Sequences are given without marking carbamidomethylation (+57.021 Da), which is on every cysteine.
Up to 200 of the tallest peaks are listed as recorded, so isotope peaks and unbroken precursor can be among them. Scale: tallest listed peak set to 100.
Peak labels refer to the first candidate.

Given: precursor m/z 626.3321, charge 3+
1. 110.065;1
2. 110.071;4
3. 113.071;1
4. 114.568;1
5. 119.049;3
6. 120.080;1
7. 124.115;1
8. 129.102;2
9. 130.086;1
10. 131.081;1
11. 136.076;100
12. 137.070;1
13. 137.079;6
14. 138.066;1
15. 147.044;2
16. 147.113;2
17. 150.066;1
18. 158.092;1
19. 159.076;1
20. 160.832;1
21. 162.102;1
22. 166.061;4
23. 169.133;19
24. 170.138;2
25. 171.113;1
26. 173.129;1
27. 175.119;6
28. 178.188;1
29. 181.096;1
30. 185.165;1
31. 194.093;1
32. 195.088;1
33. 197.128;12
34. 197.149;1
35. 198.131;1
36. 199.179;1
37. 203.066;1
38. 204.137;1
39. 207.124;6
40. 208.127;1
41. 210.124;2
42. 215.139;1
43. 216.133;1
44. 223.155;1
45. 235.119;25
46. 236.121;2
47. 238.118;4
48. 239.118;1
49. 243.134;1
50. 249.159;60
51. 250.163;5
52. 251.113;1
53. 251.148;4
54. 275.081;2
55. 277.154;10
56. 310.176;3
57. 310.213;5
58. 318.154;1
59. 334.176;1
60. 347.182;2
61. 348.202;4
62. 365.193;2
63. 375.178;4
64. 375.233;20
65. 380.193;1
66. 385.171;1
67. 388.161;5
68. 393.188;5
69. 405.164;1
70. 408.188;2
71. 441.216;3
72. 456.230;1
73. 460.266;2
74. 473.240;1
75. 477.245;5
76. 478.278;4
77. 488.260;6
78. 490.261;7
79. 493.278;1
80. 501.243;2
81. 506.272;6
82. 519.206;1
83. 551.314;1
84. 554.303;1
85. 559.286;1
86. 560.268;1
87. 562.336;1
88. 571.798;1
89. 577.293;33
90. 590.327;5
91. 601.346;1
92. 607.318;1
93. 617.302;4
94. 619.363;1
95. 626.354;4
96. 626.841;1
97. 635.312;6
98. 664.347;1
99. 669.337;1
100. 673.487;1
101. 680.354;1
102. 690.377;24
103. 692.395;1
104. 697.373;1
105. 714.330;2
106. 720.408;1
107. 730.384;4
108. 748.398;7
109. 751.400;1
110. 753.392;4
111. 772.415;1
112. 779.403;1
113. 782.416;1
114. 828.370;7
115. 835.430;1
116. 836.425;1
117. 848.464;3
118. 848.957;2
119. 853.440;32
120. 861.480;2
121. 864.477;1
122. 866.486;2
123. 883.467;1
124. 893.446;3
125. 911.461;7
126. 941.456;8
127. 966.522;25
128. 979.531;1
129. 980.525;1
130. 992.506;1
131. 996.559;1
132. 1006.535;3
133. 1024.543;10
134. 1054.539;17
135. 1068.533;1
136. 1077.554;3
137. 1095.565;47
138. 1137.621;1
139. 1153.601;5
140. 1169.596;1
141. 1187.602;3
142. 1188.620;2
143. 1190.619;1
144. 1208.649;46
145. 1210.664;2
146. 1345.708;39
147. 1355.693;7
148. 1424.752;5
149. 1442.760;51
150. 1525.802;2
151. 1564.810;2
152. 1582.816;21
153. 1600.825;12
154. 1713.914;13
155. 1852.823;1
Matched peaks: y1 (175.119), y3 (375.233), y4 (490.261), y5 (577.293), y6 (690.377), y7 (853.440), y8 (966.522), y9 (1095.565), y10 (1208.649), y11 (1345.708), y12 (1442.760), y13^2+ (772.415), y14 (1600.825), y15 (1713.914), b2 (277.154), b3 (334.176), b6 (669.337), b7 (782.416), b8 (911.461), b8^2+ (456.230), b9 (1024.543), b10 (1187.602), y1-17 (158.092), y5-18 (559.286), y5-17 (560.268), y7-18 (835.430), y9-18 (1077.554), y11-18^2+ (664.347), y12-18 (1424.752), y13-18 (1525.802), y14-18 (1582.816), b8-18 (893.446), b9-18 (1006.535), b10-18 (1169.596), a2 (249.159), a8 (883.467), int(GT-28) (131.081), int(GT) (159.076), int(LG) (171.113), int(SD) (203.066), int(PH-28) (207.124), int(LE-28) (215.139), int(HL-28) (223.155), int(PH) (235.119), int(LE) (243.134), int(HL) (251.148), int(PHL) (348.202), int(HLE) (380.193), int(GTPH) (393.188), int(PHLE) (477.245), int(HLEL) (493.278), int(PHLEL) (590.327), int(PHLELY) (753.392), imm. H (110.071), imm. Y (136.076), imm. Y iso1 (137.079), int(PH-28) iso1 (208.127), int(PH) iso1 (236.121), a2 iso1 (250.163)
Suggested sequence: YLGTPHLELYLSDSLR
Est. probability: 0.99
Competing matches: none in contention
Formula: C86H133N21O26
Precursor error: +0.7 ppm
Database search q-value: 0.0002
Precursor neutral mass: 1875.974 Da
Order not fixed by the main ion series: S14-L15

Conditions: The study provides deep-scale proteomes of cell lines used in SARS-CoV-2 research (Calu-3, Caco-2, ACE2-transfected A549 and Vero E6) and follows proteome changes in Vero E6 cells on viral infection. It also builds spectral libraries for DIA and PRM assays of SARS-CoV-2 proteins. Digestion of the proteins employed trypsin. Acquired on Orbitrap Fusion Lumos.